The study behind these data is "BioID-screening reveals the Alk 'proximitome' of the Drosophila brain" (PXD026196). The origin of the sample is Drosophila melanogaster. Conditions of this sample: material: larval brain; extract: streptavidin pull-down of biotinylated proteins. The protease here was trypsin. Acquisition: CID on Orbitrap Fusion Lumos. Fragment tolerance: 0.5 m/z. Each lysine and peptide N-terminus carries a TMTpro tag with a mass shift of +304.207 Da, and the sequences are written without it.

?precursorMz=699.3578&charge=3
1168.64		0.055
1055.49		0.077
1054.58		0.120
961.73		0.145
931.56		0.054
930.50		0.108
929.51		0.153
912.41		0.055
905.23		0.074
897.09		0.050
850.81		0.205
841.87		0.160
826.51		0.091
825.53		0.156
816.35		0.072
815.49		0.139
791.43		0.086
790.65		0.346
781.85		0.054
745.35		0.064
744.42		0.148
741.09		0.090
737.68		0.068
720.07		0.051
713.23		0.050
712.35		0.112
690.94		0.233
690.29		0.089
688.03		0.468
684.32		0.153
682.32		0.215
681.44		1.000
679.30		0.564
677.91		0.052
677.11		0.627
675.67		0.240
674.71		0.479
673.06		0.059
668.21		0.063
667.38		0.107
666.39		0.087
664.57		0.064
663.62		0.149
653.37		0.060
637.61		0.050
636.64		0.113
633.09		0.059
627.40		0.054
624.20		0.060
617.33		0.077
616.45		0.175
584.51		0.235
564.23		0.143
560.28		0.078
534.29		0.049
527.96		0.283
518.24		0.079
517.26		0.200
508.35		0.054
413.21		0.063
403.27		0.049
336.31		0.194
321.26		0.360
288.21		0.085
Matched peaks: 288.21 -> y2, 403.27 -> y3, 517.26 -> y4, 616.45 -> y5, 744.42 -> y6, 815.49 -> y7, 929.51 -> y8, 636.64 -> y11^2+, 712.35 -> b3, 825.53 -> b4, 1054.58 -> b6, 527.96 -> b6^2+, 584.51 -> b7^2+, 677.11 -> b9^2+, 741.09 -> b10^2+, 790.65 -> b11^2+, 961.73 -> b14^2+, 627.40 -> y11-18^2+, 518.24 -> y4 13C, 617.33 -> y5 13C, 713.23 -> b3 13C, 745.35 -> y6 13C, 816.35 -> y7 13C, 826.51 -> b4 13C, 930.50 -> y8 13C, 1055.49 -> b6 13C
Candidate peptides: {"DYEINDLNAQVNDLR": 0.90}
Elemental formula: C83[13C]7H143N23[15N]2O32; Calculated monoisotopic mass: 2095.0507 Da; Precursor error: +0.4 ppm; Cleavages seen: 11 of 14; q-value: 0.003; Protein match: Troponin I (wupA-RB, E4NKJ4); Position in protein: 121-135; Measured neutral mass: 2095.052 Da